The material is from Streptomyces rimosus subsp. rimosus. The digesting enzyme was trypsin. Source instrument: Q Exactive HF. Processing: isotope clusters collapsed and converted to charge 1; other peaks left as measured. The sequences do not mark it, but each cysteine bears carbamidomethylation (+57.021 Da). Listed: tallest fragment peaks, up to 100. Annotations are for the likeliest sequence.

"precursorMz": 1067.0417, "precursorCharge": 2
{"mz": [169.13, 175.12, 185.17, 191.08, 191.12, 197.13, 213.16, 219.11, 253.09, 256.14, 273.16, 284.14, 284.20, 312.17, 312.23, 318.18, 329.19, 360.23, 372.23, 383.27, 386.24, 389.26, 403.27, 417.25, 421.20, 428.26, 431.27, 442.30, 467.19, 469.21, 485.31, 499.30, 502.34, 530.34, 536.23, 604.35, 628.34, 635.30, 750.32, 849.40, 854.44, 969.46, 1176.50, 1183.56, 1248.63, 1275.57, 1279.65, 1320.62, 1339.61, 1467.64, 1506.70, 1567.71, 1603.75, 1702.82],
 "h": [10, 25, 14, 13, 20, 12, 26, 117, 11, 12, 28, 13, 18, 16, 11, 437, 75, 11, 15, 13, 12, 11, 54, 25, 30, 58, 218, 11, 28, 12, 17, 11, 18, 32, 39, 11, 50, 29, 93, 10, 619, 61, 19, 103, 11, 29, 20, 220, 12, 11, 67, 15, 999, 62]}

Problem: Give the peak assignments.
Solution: 175.12: y1 +R, 329.19: y3 +PG, 428.26: y4 +V, 628.34: y6 +AE, 854.44: y8 +PE, 969.46: y9 +D, 1183.56: y11 +DV, 1320.62: y12 +H, 1506.70: y13 +W, 1603.75: y14 +P, 1702.82: y15 +V, 219.11: b2 +AF, 318.18: b3 +V, 431.27: b4 +L, 530.34: b5 +V, 1279.65: b11, 312.17: y3-NH3, 191.12: a2, 403.27: a4, 502.34: a5, 169.13: VP-CO internal, 185.17: VL-CO internal, 197.13: VP internal, 213.16: VL internal, 253.09: HD internal, 312.23: VLV internal, 360.23: FVL internal, 421.20: PWH internal, 467.19: HDVD internal, 536.23: PWHD internal, 635.30: PWHDV internal, 750.32: PWHDVD internal

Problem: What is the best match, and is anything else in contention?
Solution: {"AFVLVPWHDVDPEAEVPGR": "very high, 99%"}

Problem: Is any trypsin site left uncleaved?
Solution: No, none.

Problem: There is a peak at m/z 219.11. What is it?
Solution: m/z 219.11 is due to b2, that is, the first 2 residues (AF), charge 1+.

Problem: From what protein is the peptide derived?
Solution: 2-amino-4-hydroxy-6-hydroxymethyldihydropteridine diphosphokinase (folK, A0ABY3Z321), residues 152 to 170.

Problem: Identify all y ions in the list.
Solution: y1, y3, y4, y6, y8, y9, y11, y12, y13, y14 and y15.